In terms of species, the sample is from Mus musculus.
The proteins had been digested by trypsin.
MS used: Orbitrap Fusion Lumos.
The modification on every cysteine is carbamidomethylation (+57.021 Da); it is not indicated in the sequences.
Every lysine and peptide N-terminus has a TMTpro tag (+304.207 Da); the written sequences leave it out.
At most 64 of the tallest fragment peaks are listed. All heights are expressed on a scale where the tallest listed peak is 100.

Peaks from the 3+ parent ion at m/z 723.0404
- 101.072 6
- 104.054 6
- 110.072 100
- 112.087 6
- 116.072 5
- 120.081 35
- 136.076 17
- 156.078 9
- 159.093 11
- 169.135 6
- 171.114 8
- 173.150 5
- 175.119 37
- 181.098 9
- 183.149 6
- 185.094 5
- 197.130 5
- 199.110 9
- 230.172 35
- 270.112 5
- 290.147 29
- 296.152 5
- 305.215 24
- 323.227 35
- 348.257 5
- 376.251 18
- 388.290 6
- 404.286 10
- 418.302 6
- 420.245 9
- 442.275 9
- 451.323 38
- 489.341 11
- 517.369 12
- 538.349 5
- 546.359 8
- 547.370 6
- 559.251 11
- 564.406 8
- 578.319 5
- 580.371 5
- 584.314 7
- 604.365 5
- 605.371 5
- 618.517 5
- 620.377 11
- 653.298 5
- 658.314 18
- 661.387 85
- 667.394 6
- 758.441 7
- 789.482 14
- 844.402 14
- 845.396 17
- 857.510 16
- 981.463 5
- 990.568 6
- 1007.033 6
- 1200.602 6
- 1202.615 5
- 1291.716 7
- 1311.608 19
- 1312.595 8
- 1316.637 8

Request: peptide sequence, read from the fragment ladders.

A precursor at m/z 723.0404 with charge 3+ means a neutral mass of 2166.099 Da.

y series read C-terminus first; origin at water plus a proton (19.018):
y1 175.119: +156.101 = R
y2 290.147: +115.028 = D
y ion 559.251: +269.104 = a gap (residues unknown)
y ion 658.314: +99.063 = V
y ion 844.402: +186.088 = W
y ion 981.463: +137.061 = H
Interval from the last y ion to the full peptide (MH+): 1185.64 = a gap (residues unknown)

b ions in order from the N-terminus, measured from a proton (1.007):
b1 376.251: +375.244 = A with the terminal +304.21
b2 489.341: +113.090 = L/I
b3 546.359: +57.018 = G
b4 661.387: +115.028 = D
b5 758.441: +97.054 = P
b6 857.510: +99.069 = V

Given the precursor mass, the b ion at 857.510 and the y ion at 981.463 break bonds that are 329.14 apart: a gap (residues unknown)

So far the sequence reads ALGDPV[329.14 Da]HWV[269.104 Da]DR, with masses in place of the unread parts. L stands for leucine or isoleucine, which have the same mass.

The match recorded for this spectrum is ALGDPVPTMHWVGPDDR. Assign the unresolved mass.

- PTM: calculated 329.141, observed 329.14
- GPD: calculated 269.101, observed 269.104
Calculated mass 2166.085 Da; observed 2166.099 Da.

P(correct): 99%
Ions assigned:
Imm-M 104.054
Imm-H 110.072
Imm-R-NH3 112.087
Imm-W 159.093
int PV-CO 169.135
int LG 171.114
y1 175.119
int PT-H2O 181.098
int PV 197.130
int PT 199.110
int GDP 270.112
y2 290.147
intact tag 305.215
a1 348.257
b1 376.251
b2 489.341
b3 546.359
y5 559.251
y6 658.314
b4 661.387
b5 758.441
y7 844.402
b6 857.510
y8 981.463